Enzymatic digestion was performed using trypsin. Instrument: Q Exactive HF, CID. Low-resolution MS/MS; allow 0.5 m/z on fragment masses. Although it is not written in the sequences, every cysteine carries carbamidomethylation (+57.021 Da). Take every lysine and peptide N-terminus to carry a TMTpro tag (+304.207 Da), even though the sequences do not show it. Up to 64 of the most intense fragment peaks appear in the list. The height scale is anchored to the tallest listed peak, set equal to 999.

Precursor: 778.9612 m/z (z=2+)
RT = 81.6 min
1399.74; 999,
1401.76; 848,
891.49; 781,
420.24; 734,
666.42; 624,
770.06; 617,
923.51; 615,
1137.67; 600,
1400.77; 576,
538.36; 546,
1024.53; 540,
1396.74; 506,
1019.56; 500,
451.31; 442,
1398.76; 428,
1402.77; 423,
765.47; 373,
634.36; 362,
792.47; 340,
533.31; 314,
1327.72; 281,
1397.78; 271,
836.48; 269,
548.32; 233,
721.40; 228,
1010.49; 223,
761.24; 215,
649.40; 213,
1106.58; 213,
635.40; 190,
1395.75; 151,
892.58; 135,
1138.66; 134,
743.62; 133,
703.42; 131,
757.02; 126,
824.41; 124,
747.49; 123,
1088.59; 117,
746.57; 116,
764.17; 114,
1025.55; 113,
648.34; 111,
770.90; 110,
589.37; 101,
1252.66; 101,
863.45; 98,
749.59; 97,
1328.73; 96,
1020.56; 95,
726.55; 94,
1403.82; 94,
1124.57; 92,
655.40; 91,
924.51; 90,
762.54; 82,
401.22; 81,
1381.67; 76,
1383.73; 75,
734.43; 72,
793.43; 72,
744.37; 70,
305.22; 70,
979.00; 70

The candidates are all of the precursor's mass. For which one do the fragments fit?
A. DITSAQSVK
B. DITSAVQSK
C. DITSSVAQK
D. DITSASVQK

Candidate B.

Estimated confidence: 99%
Peaks accounted for:
| m/z | ion |
|---|---|
| 451.31 | y1 |
| 538.36 | y2 |
| 666.42 | y3 |
| 765.47 | y4 |
| 836.48 | y5 |
| 923.51 | y6 |
| 1024.53 | y7 |
| 1137.67 | y8 |
| 420.24 | b1 |
| 533.31 | b2 |
| 634.36 | b3 |
| 721.40 | b4 |
| 792.47 | b5 |
| 891.49 | b6 |
| 1019.56 | b7 |
| 1106.58 | b8 |
| 648.34 | y3-18 |
| 649.40 | y3-17 |
| 747.49 | y4-18 |
| 703.42 | b4-18 |
| 1088.59 | b8-18 |
| 770.06 | prec-18^2 |
| 635.40 | b3+i |
| 793.43 | b5+i |
| 892.58 | b6+i |
| 924.51 | y6+i |
| 1020.56 | b7+i |
| 1025.55 | y7+i |
| 1138.66 | y8+i |